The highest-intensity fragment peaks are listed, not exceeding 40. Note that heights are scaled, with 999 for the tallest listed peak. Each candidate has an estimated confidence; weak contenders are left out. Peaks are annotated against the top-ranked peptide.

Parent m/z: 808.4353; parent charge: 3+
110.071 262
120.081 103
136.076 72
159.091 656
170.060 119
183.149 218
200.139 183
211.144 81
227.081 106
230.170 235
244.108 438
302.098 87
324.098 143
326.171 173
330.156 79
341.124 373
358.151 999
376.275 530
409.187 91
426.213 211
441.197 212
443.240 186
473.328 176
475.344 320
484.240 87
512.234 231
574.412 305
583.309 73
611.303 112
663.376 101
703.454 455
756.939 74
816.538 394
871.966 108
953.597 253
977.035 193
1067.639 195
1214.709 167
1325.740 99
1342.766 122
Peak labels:
| m/z | ion |
|---|---|
| 376.28 | y1 |
| 475.34 | y2 |
| 574.41 | y3 |
| 703.45 | y4 |
| 816.54 | y5 |
| 953.60 | y6 |
| 1067.64 | y7 |
| 1214.71 | y8 |
| 1342.77 | y9 |
| 756.94 | y11 2+ |
| 871.97 | y13 2+ |
| 977.04 | y15 2+ |
| 244.11 | b2 |
| 358.15 | b3 |
| 1325.74 | y9-NH3 |
| 663.38 | y9-NH3 2+ |
| 341.12 | b3-NH3 |
| 330.16 | a3 |
| 183.15 | int. IP-CO |
| 211.14 | int. IP |
| 302.10 | int. DDA |
| 326.17 | int. PLD |
| 441.20 | int. PLDD |
| 512.23 | int. PLDDA |
| 611.30 | int. PLDDAV |
| 110.07 | imm(H) |
| 120.08 | imm(F) |
| 159.09 | imm(W) |
| 230.17 | cleaved tag |
Peptide call: WGNIPLDDAVQFNHLEVVK(+229.16) (99%)
Error: -0.3 ppm
Matched intensity: 84%
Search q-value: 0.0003
Organism: Mus musculus
Neutral mass: 2422.284 Da

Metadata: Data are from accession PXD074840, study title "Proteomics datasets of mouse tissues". Sampled organism(s): Mus musculus. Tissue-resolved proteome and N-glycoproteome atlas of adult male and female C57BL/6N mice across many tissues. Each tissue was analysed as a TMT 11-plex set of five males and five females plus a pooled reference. The sample: strain: C57BL/6N; sex: male and female mixed in TMT set. Protease for the digest: trypsin. Mass spectrometer Orbitrap Exploris 240, fragmentation HCD.